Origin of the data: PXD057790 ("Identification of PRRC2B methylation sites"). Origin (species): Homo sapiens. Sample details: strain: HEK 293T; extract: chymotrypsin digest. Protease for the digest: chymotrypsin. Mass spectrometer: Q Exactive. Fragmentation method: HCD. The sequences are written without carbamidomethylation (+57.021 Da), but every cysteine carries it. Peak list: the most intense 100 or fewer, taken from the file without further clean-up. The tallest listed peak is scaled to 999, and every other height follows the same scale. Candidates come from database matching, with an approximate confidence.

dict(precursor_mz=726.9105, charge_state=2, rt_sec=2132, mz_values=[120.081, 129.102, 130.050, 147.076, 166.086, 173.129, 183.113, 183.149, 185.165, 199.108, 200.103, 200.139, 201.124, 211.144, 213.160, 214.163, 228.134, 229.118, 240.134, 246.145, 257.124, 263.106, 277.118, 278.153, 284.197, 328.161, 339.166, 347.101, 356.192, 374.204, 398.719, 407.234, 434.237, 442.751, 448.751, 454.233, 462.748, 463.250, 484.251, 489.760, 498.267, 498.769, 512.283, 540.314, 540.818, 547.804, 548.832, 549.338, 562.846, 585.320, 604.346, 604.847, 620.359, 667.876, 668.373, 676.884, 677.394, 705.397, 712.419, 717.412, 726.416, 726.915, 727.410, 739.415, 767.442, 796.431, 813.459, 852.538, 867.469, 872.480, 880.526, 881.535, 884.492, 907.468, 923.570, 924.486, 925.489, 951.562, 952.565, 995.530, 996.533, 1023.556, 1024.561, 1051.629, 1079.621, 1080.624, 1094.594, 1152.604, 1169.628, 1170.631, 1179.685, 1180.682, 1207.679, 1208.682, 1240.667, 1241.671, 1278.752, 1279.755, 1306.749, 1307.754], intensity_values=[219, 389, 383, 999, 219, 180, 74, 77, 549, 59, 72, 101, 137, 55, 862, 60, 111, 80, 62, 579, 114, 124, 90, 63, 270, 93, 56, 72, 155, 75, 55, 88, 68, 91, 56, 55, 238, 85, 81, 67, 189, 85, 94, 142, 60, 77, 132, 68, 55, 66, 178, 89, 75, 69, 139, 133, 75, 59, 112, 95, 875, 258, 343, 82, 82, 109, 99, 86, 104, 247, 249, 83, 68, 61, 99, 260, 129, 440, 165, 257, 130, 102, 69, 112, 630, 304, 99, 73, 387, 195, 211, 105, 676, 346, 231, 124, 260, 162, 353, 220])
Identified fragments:
m/z 147.076: y1 +Q
m/z 246.145: y2 +V
m/z 374.204: y3 +Q
m/z 1169.628: y10
m/z 585.320: y10 2+
m/z 1240.667: y11 +A
m/z 213.160: b2 +VL
m/z 284.197: b3 +A
m/z 767.442: b7
m/z 880.526: b8 +L
m/z 951.562: b9 +A
m/z 1079.621: b10 +Q
m/z 540.314: b10 2+
m/z 1207.679: b11 +Q
m/z 604.346: b11 2+
m/z 1306.749: b12 +V
m/z 130.050: y1-NH3
m/z 228.134: y2-H2O
m/z 229.118: y2-NH3
m/z 356.192: y3-H2O
m/z 484.251: y4-H2O
m/z 1152.604: y10-NH3
m/z 668.373: y12-H2O 2+
m/z 185.165: a2
m/z 923.570: a9
m/z 1051.629: a10
m/z 1179.685: a11
m/z 1278.752: a12
m/z 726.915: p 2+
m/z 199.108: int. PT
m/z 200.103: int. AQ
m/z 257.124: int. QQ
m/z 328.161: int. AQQ
m/z 214.163: b2 13C
m/z 540.818: b10 2+ 13C
m/z 604.847: b11 2+ 13C
m/z 727.410: p 2+ 13C
m/z 881.535: b8 13C
m/z 952.565: b9 13C
m/z 1080.624: b10 13C
m/z 1170.631: y10 13C
m/z 1180.682: a11 13C
m/z 1208.682: b11 13C
m/z 1241.671: y11 13C
m/z 1279.755: a12 13C
m/z 1307.754: b12 13C
Call: VLAPTRELAQQVQ [very strong]
Formula: C63H109N19O20
Monoisotopic mass: 1451.8096 Da
Precursor error: -2.2 ppm
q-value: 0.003
Measured neutral mass: 1451.806 Da